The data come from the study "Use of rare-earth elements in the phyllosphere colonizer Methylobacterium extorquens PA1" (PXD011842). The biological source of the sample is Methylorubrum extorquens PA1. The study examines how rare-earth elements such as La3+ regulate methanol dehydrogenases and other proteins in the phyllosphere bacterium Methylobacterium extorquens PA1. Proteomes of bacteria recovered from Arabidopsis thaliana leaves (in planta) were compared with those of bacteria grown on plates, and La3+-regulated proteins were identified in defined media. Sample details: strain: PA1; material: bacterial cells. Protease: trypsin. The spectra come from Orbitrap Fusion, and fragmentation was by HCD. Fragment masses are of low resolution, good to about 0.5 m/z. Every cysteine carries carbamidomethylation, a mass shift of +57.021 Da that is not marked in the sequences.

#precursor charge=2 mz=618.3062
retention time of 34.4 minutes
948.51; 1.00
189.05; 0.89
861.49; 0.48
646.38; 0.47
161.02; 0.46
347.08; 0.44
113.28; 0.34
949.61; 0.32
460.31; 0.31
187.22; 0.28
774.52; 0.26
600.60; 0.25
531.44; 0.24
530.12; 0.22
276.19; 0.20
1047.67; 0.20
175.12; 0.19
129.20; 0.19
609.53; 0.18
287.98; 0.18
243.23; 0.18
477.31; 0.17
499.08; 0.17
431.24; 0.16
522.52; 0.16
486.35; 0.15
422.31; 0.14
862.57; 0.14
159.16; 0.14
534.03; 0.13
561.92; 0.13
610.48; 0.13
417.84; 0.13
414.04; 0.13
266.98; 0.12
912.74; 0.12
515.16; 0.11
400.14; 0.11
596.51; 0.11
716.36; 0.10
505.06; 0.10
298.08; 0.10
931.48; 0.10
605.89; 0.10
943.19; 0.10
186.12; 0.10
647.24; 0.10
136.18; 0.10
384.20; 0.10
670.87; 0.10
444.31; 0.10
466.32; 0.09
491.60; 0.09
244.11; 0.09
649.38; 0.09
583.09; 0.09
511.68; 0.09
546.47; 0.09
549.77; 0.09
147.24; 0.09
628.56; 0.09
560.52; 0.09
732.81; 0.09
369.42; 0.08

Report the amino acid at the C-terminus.
R (arginine).

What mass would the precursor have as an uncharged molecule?
By the relation M = (m/z − 1.00728) × 2, M is 1234.598 Da.

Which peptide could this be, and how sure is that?
1. GMVSSQDALATR (0.99)

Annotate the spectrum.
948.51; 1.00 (y9+)
189.05; 0.89 (b2+)
861.49; 0.48 (y8+)
646.38; 0.47 (y6+)
161.02; 0.46 (a2+)
347.08; 0.44 (y3+)
113.28; 0.34 (none)
949.61; 0.32 (y9+ 13C)
460.31; 0.31 (y4+)
187.22; 0.28 (none)
774.52; 0.26 (y7+)
600.60; 0.25 (none)
531.44; 0.24 (y5+)
530.12; 0.22 (none)
276.19; 0.20 (y2+)
1047.67; 0.20 (y10+)
175.12; 0.19 (y1+)
129.20; 0.19 (none)
609.53; 0.18 (prec-H2O++)
287.98; 0.18 (none)
243.23; 0.18 (none)
477.31; 0.17 (none)
499.08; 0.17 (none)
431.24; 0.16 (y8++)
522.52; 0.16 (none)
486.35; 0.15 (none)
422.31; 0.14 (none)
862.57; 0.14 (y8+ 13C)
159.16; 0.14 (none)
534.03; 0.13 (none)
561.92; 0.13 (none)
610.48; 0.13 (none)
417.84; 0.13 (none)
414.04; 0.13 (none)
266.98; 0.12 (none)
912.74; 0.12 (none)
515.16; 0.11 (none)
400.14; 0.11 (none)
596.51; 0.11 (none)
716.36; 0.10 (none)
505.06; 0.10 (none)
298.08; 0.10 (none)
931.48; 0.10 (y9-NH3+)
605.89; 0.10 (none)
943.19; 0.10 (none)
186.12; 0.10 (none)
647.24; 0.10 (y6+ 13C)
136.18; 0.10 (none)
384.20; 0.10 (none)
670.87; 0.10 (none)
444.31; 0.10 (b5-H2O+)
466.32; 0.09 (none)
491.60; 0.09 (none)
244.11; 0.09 (none)
649.38; 0.09 (none)
583.09; 0.09 (none)
511.68; 0.09 (none)
546.47; 0.09 (none)
549.77; 0.09 (none)
147.24; 0.09 (none)
628.56; 0.09 (none)
560.52; 0.09 (none)
732.81; 0.09 (none)
369.42; 0.08 (none)

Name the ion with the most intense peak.
You are looking at y9+ at m/z 948.51, which corresponds to the last 9 residues (SSQDALATR), charge 1+.

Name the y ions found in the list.
y1, y2, y3, y4, y5, y6, y7, y8, y9 and y10.